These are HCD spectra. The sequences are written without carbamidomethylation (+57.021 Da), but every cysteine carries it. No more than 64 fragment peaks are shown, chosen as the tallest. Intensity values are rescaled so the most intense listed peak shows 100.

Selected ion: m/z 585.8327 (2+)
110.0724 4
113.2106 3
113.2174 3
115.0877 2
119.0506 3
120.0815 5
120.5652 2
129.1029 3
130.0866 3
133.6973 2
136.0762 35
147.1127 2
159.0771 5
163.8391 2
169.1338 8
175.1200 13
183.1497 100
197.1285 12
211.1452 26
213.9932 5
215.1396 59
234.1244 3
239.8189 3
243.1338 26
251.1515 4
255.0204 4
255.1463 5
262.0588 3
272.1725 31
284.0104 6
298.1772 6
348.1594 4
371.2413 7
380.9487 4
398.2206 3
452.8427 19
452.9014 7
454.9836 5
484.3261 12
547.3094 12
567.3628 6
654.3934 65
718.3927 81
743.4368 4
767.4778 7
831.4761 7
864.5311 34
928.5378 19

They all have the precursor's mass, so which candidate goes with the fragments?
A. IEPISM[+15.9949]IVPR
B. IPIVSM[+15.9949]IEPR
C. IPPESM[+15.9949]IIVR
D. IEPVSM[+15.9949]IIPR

Candidate A. Matched fragment ions of the b and y series: 8 for A, 3 for B, 2 for C and 5 for D.

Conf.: 99%
Fragment matches: y1 = 175.12, y2 = 272.17, y3 = 371.24, y4 = 484.33, y6 = 718.39, y7 = 831.48, y8 = 928.54, b2 = 243.13, y2-NH3 = 255.15, y5-CH4SO = 567.36, y6-CH4SO = 654.39, y7-CH4SO = 767.48, y8-CH4SO = 864.53, a2 = 215.14, int PIS = 298.18, int ISM[+15.9949] = 348.16